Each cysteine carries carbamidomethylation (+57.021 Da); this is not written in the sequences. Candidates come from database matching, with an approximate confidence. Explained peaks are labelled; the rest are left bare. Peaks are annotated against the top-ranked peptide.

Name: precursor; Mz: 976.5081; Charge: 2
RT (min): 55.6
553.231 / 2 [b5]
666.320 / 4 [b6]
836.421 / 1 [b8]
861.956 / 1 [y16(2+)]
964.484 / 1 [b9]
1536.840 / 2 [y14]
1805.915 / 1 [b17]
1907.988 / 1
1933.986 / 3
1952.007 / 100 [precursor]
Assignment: TQADHLGLQLETQAEGIK
Conf.: 90%
Precursor mass error: +0.3 ppm
Intensity explained: 96%
Source protein: Apolipoprotein Eb (apoeb, A0A8D0A7W0)
Neutral mass: 1951.002 Da
Order not fixed by the main ion series: T1-Q2, A3-D4, G7-L8, L10-I17

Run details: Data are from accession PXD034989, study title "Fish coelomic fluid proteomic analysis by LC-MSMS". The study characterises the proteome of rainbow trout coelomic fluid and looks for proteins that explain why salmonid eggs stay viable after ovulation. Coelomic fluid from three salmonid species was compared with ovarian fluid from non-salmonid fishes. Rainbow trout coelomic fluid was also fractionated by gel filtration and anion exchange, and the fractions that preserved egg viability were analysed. The digestion used trypsin. The data come from timsTOF Pro.